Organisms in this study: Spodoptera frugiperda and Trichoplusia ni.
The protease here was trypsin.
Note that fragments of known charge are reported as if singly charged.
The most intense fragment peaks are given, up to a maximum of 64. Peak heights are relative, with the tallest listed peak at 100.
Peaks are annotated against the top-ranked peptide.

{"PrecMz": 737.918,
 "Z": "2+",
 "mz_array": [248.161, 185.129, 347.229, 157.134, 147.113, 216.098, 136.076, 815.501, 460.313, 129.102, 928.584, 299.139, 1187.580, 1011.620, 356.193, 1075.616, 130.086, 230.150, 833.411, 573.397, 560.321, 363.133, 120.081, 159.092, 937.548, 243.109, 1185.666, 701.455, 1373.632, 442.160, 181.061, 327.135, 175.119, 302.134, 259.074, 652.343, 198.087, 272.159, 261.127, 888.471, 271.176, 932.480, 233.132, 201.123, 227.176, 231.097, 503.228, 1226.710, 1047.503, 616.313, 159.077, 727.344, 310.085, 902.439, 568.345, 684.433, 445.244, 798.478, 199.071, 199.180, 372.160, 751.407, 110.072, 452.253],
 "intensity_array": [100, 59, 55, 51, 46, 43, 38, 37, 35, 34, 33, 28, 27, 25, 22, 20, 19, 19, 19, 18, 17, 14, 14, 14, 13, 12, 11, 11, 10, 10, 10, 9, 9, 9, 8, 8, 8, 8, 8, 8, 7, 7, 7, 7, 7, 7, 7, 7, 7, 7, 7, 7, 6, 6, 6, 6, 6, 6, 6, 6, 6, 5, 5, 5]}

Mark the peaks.
y1-H2O 129.102; y1-NH3 130.086; y1 147.113; a2 157.134; AS internal 159.077; b2 185.129; SQ-H2O internal 198.087; LL-CO internal 199.180; VT internal 201.123; SQ internal 216.098; LL internal 227.176; y2-H2O 230.150; M(ox)L-CO internal 233.132; NQ internal 243.109; y2 248.161; M(ox)L internal 261.127; b3 272.159; y3 347.229; LNQ internal 356.193; SQM(ox) internal 363.133; y4 460.313; QM(ox)LN internal 503.228; y5 573.397; y6-NH3 684.433; y6 701.455; y7-NH3 798.478; y7 815.501; b8 902.439; y8 928.584; y9-CH4SO 1011.620; y9 1075.616; y10-H2O 1185.666; y11-CH4SO 1226.710

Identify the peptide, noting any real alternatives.
LASQM(ox)LNQLLVTK (near certain, 99%)

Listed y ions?
y1, y2, y3, y4, y5, y6, y7, y8 and y9.

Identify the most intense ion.
Identity of m/z 248.161: y2 - the last 2 residues (TK), charge 1+.

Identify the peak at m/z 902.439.
It is b8 at m/z 902.439: the first 8 residues (LASQMLNQ), charge 1+.